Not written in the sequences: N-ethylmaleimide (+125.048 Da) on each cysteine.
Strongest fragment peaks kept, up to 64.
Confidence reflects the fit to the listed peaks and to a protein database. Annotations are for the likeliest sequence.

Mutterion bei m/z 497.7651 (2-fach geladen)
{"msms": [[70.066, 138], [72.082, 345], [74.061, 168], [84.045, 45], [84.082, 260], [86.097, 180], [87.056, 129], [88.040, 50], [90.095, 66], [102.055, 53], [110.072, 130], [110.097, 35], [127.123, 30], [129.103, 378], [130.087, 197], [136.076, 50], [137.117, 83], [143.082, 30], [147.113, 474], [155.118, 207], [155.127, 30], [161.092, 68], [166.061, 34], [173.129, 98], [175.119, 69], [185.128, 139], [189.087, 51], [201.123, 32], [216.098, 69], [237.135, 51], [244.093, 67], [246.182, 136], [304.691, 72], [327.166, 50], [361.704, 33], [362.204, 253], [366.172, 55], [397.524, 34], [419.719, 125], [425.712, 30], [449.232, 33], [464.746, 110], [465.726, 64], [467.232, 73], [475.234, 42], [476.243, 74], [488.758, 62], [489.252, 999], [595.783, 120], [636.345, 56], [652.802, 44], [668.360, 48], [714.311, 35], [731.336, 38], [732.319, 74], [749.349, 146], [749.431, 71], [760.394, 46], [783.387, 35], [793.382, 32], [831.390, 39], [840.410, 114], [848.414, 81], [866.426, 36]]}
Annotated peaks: 147.113 [y1 +K], 246.182 [y2 +V], 668.360 [y6], 783.387 [y7 +D], 840.410 [y8 +G], 155.118 [b1 +[Delta:H(2)C(2)]-K], 327.166 [b3 +GD], 749.349 [b7], 848.414 [b8 +V], 129.103 [y1-H2O], 130.087 [y1-NH3], 201.123 [y4-NH3^2], 731.336 [b7-H2O], 732.319 [b7-NH3], 366.172 [b7-H2O^2], 831.390 [b8-NH3], 127.123 [a1], 488.758 [precursor-H2O^2], 489.252 [precursor-NH3^2], 161.092 [ST-CO internal], 189.087 [ST internal], 72.082 [V immonium], 74.061 [T immonium], 84.082 [K-NH3 immonium], 88.040 [D immonium], 136.076 [Y immonium]
Assignment: [Delta:H(2)C(2)]-KGDYSTAVK [0.90]
Theoretical neutral mass: 993.5131 Da; Error: +2.5 ppm; Matched intensity: 60%; Bonds covered: 5 of 8; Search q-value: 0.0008; Protein: Stress-induced-phosphoprotein 1 (Stip1, Q9VPN5); Position in protein: 323-331; Stretches of unproven order: Y4-A7

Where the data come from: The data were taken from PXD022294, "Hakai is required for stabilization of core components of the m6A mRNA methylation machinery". Origin (species): Drosophila melanogaster. Sample details: strain: S2R+; material: cells; silac mix: Hakai knockdown (heavy) vs lacZ control knockdown (light), forward. Proteolytic enzyme: trypsin. Instrument = Q Exactive Plus; fragmentation = HCD.